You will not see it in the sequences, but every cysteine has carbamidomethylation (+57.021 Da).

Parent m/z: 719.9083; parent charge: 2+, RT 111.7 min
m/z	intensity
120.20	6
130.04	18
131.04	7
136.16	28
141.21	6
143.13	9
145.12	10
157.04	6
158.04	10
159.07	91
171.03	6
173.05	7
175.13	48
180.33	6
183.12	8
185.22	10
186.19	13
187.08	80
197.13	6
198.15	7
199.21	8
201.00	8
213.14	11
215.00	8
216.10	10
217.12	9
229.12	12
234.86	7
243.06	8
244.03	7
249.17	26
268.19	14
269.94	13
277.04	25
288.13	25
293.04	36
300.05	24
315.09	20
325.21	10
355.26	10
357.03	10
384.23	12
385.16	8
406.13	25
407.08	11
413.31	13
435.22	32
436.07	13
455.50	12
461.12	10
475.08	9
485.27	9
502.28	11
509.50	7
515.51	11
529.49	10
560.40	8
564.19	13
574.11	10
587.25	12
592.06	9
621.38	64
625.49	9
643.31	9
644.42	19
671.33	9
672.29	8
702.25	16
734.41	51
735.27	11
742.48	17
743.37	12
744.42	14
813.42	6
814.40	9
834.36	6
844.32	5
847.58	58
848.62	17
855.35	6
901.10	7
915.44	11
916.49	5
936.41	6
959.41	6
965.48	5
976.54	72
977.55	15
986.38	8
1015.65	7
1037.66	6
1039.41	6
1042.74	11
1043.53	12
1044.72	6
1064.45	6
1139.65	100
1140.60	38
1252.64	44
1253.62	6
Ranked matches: {"SVIYELLWFLR": 0.99}
PTMs: none; Formula: C72H107N15O16; Calculated monoisotopic mass: 1437.8020 Da; Precursor error: +0.0 ppm; Share of listed intensity explained: 45%; Backbone bonds with an ion: 9 of 10; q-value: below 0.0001; Source protein: Thymidylate synthase (thyA, A0QVR9); Position in protein: 57-67; Order not fixed by the main ion series: S1-V2
Interpreted peaks: {"imm(F)": 120.20, "imm(Y)": 136.16, "y_1-H2O": 157.04, "y_1-NH3": 158.04, "y_1": 175.13, "b_2": 187.08, "y_2": 288.13, "b_3": 300.05, "y_3": 435.22, "y_3 iso1": 436.07, "y_4": 621.38, "y_5": 734.41, "y_5 iso1": 735.27, "y_6": 847.58, "y_6 iso1": 848.62, "y_7": 976.54, "y_7 iso1": 977.55, "y_8": 1139.65, "y_8 iso1": 1140.60, "y_9": 1252.64, "y_9 iso1": 1253.62}

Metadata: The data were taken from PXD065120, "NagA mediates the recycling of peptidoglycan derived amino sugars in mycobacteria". Species of origin: Mycolicibacterium smegmatis. Experimental condition: material: whole cells; medium: Middlebrook 7H9; time: mid-exponential phase (OD600 0.8); genotype: wild type. The digestion used trypsin. Acquisition was done on Orbitrap Fusion. Fragments were measured at unit resolution, so match them within 0.5 m/z.